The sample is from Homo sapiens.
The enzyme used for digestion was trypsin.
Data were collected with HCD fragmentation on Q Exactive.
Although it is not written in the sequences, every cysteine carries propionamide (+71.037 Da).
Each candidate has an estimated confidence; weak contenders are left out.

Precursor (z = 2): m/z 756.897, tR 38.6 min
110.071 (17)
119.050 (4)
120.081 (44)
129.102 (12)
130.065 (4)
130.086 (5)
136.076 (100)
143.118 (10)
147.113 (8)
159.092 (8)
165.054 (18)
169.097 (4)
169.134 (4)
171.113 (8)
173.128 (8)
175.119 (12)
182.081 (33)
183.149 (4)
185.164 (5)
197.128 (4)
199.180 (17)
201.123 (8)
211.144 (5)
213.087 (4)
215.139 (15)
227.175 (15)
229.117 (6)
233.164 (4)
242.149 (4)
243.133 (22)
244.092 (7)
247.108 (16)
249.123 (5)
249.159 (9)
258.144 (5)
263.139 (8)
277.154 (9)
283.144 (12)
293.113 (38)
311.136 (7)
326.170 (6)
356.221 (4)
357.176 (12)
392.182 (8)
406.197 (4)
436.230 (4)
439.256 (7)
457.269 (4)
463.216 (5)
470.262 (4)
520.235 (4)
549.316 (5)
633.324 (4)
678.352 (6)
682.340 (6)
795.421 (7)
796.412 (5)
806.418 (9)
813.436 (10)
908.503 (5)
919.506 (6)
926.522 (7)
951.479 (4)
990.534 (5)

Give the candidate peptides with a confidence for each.
LLETIDQLYLEY
P(correct): 99%
Alternative assignments: nothing close

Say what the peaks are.
- imm(Y), 136.08
- y1, 182.08
- a2, 199.18
- b2, 227.18
- y2-H2O, 293.11
- b3, 356.22
- internal-IDQ, 357.18
- y3-H2O, 406.20
- b4-H2O, 439.26
- b4, 457.27
- internal-IDQL, 470.26
- y5-H2O, 682.34
- b7-H2O, 795.42
- b7-NH3, 796.41
- b7, 813.44
- b8-H2O, 908.50
- b8, 926.52

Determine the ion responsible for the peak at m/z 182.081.
What appears at m/z 182.081 is y1, namely the last residue (Y), charge 1+.

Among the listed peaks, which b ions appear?
b2, b3, b4, b7 and b8.

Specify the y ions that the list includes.
y1.

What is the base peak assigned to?
The peak at m/z 136.076 comes from imm(Y), that is, the immonium ion of tyrosine.